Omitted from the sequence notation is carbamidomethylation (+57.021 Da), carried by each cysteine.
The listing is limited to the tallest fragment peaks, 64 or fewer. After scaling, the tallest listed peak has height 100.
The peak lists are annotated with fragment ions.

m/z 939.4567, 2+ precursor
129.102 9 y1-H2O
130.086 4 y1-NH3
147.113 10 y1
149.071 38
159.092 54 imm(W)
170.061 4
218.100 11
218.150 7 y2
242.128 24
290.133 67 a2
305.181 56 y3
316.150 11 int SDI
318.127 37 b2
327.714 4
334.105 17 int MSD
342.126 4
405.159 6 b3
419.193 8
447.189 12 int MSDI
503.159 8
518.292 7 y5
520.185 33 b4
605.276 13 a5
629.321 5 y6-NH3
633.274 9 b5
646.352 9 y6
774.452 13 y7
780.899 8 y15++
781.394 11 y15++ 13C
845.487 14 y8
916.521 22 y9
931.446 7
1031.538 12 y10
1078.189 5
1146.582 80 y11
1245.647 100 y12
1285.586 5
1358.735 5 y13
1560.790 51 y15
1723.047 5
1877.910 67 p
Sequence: WMSDIVDDAAKQNVSAK
Certainty: 0.99
Formula: C80H128N22O28S; Theoretical neutral mass: 1876.8989 Da; Mass error: -0.0 ppm; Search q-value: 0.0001; Source protein: Putative universal stress family protein (NVIE_014840, A0A060HKA6); Position in protein: 81-97; Taxon: Nitrososphaera viennensis; Neutral mass: 1876.899 Da

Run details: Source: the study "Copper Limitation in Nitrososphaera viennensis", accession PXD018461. Sample organism: Nitrososphaera viennensis EN76. Conditions of this sample: strain: EN76; material: cells; treatment: copper limitation (TETA chelator); time: 13 days; extract: TRIzol protein extract. Protease: trypsin. For these measurements the instrument was Q Exactive Plus. Peaks come from MaxQuant's processed lists, in which most multiply charged fragments are given as 1+.